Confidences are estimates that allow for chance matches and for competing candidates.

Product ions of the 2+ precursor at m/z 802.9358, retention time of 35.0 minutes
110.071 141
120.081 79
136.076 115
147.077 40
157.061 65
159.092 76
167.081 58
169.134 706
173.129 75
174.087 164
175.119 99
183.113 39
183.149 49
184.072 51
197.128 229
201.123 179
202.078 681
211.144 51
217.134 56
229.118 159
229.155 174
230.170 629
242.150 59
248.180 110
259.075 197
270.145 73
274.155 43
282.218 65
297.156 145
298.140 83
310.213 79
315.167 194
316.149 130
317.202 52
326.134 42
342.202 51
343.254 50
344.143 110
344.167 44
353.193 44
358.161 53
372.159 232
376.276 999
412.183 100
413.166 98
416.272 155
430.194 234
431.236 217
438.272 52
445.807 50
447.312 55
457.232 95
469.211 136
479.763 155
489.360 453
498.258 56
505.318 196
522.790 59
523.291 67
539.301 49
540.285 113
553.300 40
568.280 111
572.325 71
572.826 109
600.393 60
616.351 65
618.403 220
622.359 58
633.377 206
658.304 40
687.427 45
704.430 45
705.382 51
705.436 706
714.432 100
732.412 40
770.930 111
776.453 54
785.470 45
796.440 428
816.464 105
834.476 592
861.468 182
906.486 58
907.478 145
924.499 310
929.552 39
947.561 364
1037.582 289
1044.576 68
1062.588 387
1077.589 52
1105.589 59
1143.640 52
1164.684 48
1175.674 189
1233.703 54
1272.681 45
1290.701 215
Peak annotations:
mz,ion
174.087,a(2)
184.072,b(2)-H2O
230.170,intact tag
297.156,b(3)-H2O
298.140,b(3)-NH3
315.167,b(3)
316.149,int(SLD)
342.202,int(LDL)
344.143,int(DLD)
358.161,int(DLE)
376.276,y(1)
412.183,b(4)-H2O
413.166,b(4)-NH3
430.194,b(4)
457.232,int(LDLD)
489.360,y(2)
522.790,y(7)-H2O++
523.291,y(7)-H2O++ isotope
600.393,y(3)-H2O
618.403,y(3)
658.304,b(6)
687.427,y(4)-H2O
705.436,y(4)
816.464,y(5)-H2O
834.476,y(5)
929.552,y(6)-H2O
947.561,y(6)
1044.576,y(7)-H2O
1062.588,y(7)
1175.674,y(8)
1272.681,y(9)-H2O
1290.701,y(9)
Candidate peptides:
1) NSLDLDLESEIK(tmt): high, 99%
Chemical formula: C66[13C]4H118N15[15N]O26
Calculated monoisotopic mass: 1603.8508 Da
Explained intensity: 45%
Bond coverage: 9 of 11
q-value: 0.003
Order taken from the database: N1-L3

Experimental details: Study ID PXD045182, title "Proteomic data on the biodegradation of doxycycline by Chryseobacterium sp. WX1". This one is from Chryseobacterium sp. P567. Sample details: strain: WX1; material: cells; time: 24 h; medium: doxycycline degradation medium. enzyme=trypsin. MS2 spectra: HCD, acquired on Orbitrap Exploris 480.